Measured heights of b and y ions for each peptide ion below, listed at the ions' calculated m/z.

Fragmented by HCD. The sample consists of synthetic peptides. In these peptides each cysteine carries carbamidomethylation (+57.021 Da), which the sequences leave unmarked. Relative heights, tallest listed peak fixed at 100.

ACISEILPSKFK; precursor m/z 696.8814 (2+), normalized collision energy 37
<pre>
147.113   10 y1
232.075   100 b2
294.181   13 y2
345.159   12 b3
422.276   10 y3
432.191   4 b4
509.308   8 y4
561.234   3 b5
606.361   91 y5
719.445   25 y6
832.529   14 y7
961.572   7 y8
1048.604   32 y9
1161.688   10 y10
</pre>

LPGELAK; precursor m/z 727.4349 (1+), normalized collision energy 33
<pre>
147.113   23 y1
211.144   16 b2
218.150   16 y2
331.234   30 y3
397.208   100 b4
460.277   12 y4
510.292   37 b5
517.298   28 y5
581.329   25 b6
614.351   84 y6
</pre>

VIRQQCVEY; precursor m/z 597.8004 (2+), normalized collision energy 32
<pre>
182.081   73 y1
213.160   11 b2
311.124   10 y2
313.193   16 b5^2+
369.261   15 b3
393.208   50 b6^2+
497.319   11 b4
625.378   53 b5
785.409   100 b6
884.477   73 b7
982.441   33 y7
1013.520   76 b8
</pre>

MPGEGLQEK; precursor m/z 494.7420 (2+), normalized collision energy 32
<pre>
147.113   3 y1
229.101   3 b2
276.155   3 y2
286.122   2 b3
404.214   3 y3
415.165   1 b4
429.222   100 y8^2+
517.298   1 y4
574.320   11 y5
703.362   6 y6
760.384   37 y7
857.436   43 y8
</pre>

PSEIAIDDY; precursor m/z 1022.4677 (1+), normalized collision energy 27
<pre>
182.081   2 y1
185.092   7 b2
297.108   3 y2
314.135   57 b3
412.135   4 y3
427.219   48 b4
498.256   100 b5
525.219   3 y4
596.256   6 y5
611.340   29 b6
709.340   4 y6
726.367   18 b7
841.394   17 b8
</pre>

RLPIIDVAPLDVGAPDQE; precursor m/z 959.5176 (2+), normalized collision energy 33
<pre>
270.192   5 b2
276.119   16 y2
391.146   8 y3
480.329   3 b4
488.199   100 y4
559.236   8 y5
593.413   6 b5
616.257   4 y6
680.403   1 b13^2+
708.440   30 b6
715.326   3 y7
807.509   12 b7
878.546   33 b8
1040.490   4 y10
1088.683   5 b10
1203.710   38 b11
1302.778   8 b12
1359.799   9 b13
1430.837   45 b14
1642.916   2 b16
</pre>

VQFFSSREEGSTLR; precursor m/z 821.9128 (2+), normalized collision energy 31
<pre>
175.119   96 y1
228.134   100 b2
288.203   10 y2
375.203   39 b3
389.251   3 y3
476.283   3 y4
517.765   11 y9^2+
522.271   3 b4
533.304   65 y5
561.281   4 y10^2+
634.815   4 y11^2+
662.347   27 y6
708.349   13 y12^2+
772.379   10 y13^2+
791.389   26 y7
852.436   10 b7
981.479   15 b8
1110.521   39 b9
1254.575   4 b11
1355.623   18 b12
1468.707   19 b13
</pre>

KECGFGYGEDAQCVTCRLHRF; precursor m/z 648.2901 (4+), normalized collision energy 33
<pre>
166.086   27 y1
258.145   5 b2
322.187   6 y2
340.147   3 b6^2+
364.719   2 y5^2+
418.175   5 b3
444.735   3 y6^2+
459.246   6 y3
475.197   11 b4
483.240   2 y11^3+
495.259   23 y7^2+
544.793   26 y8^2+
572.224   2 b10^2+
572.330   4 y4
622.265   16 b5
624.808   89 y9^2+
679.287   54 b6
688.837   81 y10^2+
724.356   78 y11^2+
781.869   100 y12^2+
842.350   23 b7
846.391   26 y13^2+
874.901   76 y14^2+
899.372   16 b8
956.433   7 y15^2+
984.944   4 y16^2+
1028.414   5 b9
1143.441   8 b10
1214.478   2 b11
</pre>

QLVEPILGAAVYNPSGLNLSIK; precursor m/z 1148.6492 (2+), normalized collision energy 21
<pre>
242.150   7 b2
341.218   7 b3
470.261   60 b4
574.356   9 y5
680.398   14 b6
793.482   51 b7
850.503   12 b8
914.022   77 y18^2+
921.540   11 b9
928.546   72 y9
978.544   36 y19^2+
992.578   29 b10
1042.589   48 y10
1091.646   39 b11
1205.652   80 y11
1254.709   31 b12
1304.721   41 y12
1368.752   28 b13
1375.758   62 y13
1446.795   27 y14
1503.817   100 y15
1616.901   41 y16
1827.037   49 y18
1956.080   16 y19
</pre>

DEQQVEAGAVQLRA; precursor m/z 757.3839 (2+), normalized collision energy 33
<pre>
245.077   32 b2
246.156   12 y2
359.240   11 y3
373.135   32 b3
487.299   23 y4
501.194   33 b4
586.367   18 y5
600.262   12 b5
657.404   11 y6
714.426   62 y7
785.463   58 y8
800.342   2 b7
914.505   100 y9
1013.574   50 y10
1141.632   18 y11
</pre>

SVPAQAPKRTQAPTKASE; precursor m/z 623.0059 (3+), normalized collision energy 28
<pre>
187.108   33 b2
235.092   13 y2
657.362   33 y12^2+
692.881   20 y13^2+
756.910   20 y14^2+
792.429   13 y15^2+
840.955   100 y16^2+
</pre>

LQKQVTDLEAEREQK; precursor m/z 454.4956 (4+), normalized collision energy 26
<pre>
147.113   8 y1
242.150   18 b2
249.655   3 b4^2+
275.171   9 y2
280.661   3 y4^2+
299.190   6 b5^2+
334.845   2 y8^3+
349.713   9 b6^2+
370.245   5 b3
380.701   14 y6^2+
406.870   8 y10^3+
407.227   9 b7^2+
445.222   26 y7^2+
463.769   3 b8^2+
498.303   15 b4
501.764   49 y8^2+
514.270   5 b13^3+
525.278   71 y13^3+
556.957   11 b14^3+
559.278   100 y9^2+
567.964   28 y14^3+
597.372   6 b5
609.802   86 y10^2+
659.336   17 y11^2+
689.358   3 y5
723.365   17 y12^2+
760.395   8 y6
813.446   3 b7
889.437   6 y7
</pre>

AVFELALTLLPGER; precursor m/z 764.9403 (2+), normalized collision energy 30
<pre>
171.113   12 b2
175.119   6 y1
318.181   17 b3
361.183   2 y3
447.224   30 b4
458.236   100 y4
560.308   19 b5
571.320   58 y5
631.345   25 b6
684.404   47 y6
744.429   9 b7
785.452   85 y7
845.477   6 b8
898.536   72 y8
969.573   79 y9
1082.657   31 y10
1211.699   14 y11
1358.768   7 y12
</pre>

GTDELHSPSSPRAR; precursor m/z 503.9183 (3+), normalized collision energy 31
<pre>
159.076   8 b2
175.119   3 y1
274.103   7 b3
385.717   26 y7^2+
403.146   11 b4
429.233   72 y8^2+
497.762   100 y9^2+
516.230   3 b5
554.305   33 y10^2+
618.826   20 y11^2+
653.289   6 b6
668.318   3 b13^2+
676.339   44 y12^2+
740.321   2 b7
770.427   12 y7
857.459   4 y8
</pre>